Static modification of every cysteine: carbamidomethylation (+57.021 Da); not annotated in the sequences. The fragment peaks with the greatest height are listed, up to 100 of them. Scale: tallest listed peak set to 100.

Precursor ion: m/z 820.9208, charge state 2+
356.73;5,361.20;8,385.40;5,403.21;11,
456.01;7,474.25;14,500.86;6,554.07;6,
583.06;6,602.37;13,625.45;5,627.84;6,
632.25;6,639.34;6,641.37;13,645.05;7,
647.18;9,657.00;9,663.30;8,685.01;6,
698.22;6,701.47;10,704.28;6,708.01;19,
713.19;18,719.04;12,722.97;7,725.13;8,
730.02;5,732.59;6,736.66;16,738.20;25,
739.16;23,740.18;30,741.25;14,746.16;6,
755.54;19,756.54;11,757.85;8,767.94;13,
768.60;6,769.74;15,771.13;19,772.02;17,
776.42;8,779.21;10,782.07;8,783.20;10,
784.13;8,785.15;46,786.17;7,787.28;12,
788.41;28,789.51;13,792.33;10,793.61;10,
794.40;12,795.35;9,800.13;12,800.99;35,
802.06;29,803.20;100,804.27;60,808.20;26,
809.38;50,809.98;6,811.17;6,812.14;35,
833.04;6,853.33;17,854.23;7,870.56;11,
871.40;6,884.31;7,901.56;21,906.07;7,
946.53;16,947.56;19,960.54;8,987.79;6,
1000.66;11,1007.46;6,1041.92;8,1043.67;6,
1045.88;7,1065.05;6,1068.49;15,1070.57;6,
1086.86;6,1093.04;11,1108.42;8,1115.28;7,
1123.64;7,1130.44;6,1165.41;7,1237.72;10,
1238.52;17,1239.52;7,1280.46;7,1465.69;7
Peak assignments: 361.20 = y3, 500.86 = y10^2+, 602.37 = y6, 641.37 = b6, 708.01 = y14^2+, 740.18 = b7, 741.25 = b7 isotope, 788.41 = y8, 789.51 = y8 isotope, 812.14 = p-18^2+, 853.33 = b8, 854.23 = b8 isotope, 901.56 = y9, 1000.66 = y10, 1280.46 = b13
Best match: [Gln->pyro-Glu]-QDEGLDVIGEGLATLK [fairly high, 90%]
Formula: C71H117N17O27; Mass error: -2.1 ppm; Cleavages seen: 6 of 15

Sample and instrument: Proteins were subjected to digestion with trypsin. Note that fragmentation was by CID. MS2 resolution: low (0.5 m/z tolerance).